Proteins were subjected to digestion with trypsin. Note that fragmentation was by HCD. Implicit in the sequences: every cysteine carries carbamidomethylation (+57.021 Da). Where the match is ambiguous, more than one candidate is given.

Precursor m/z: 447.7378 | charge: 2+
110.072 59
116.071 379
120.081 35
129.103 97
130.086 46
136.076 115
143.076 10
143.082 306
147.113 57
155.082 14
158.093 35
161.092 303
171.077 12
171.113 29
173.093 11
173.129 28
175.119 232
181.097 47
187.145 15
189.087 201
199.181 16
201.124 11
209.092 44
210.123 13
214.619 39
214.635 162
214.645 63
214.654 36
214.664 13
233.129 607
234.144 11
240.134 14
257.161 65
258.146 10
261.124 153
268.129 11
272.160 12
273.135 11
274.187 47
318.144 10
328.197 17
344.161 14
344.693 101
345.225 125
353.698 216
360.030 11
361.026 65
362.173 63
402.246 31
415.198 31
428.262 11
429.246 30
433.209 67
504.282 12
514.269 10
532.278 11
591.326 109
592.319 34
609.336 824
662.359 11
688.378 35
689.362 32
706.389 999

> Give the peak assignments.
{"706.39": "y(6)", "609.34": "y(5)", "233.13": "internal-PY-CO", "161.09": "a(2)", "175.12": "y(1)", "353.70": "y(6)++", "189.09": "b(2)", "214.64": "y(4)-H2O++", "261.12": "internal-PY", "345.23": "y(3)", "136.08": "immonium Y", "591.33": "y(5)-H2O", "344.69": "y(6)-H2O++", "433.21": "internal-PYTA", "257.16": "y(2)-NH3", "362.17": "internal-TPY", "274.19": "y(2)", "688.38": "y(6)-H2O", "158.09": "y(1)-NH3", "689.36": "y(6)-NH3", "429.25": "y(4)-NH3", "171.11": "internal-AV", "328.20": "y(3)-NH3", "344.16": "internal-TPY-H2O", "155.08": "internal-TA-H2O", "171.08": "b(2)-H2O", "272.16": "internal-TAV", "428.26": "y(4)-H2O", "268.13": "b(3)-H2O", "173.09": "internal-TA", "532.28": "internal-PYTAV", "258.15": "a(3)"}

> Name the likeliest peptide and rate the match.
STPYTAVR
Posterior probability: 99%

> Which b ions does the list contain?
b2.

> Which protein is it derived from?
Protein RER1 (RER1, O15258, Homo sapiens), residues 36 to 43.

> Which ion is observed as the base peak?
The identity of the m/z 706.389 peak is y(6): the last 6 residues (PYTAVR), charge 1+.

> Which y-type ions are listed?
y1, y2, y3, y5 and y6.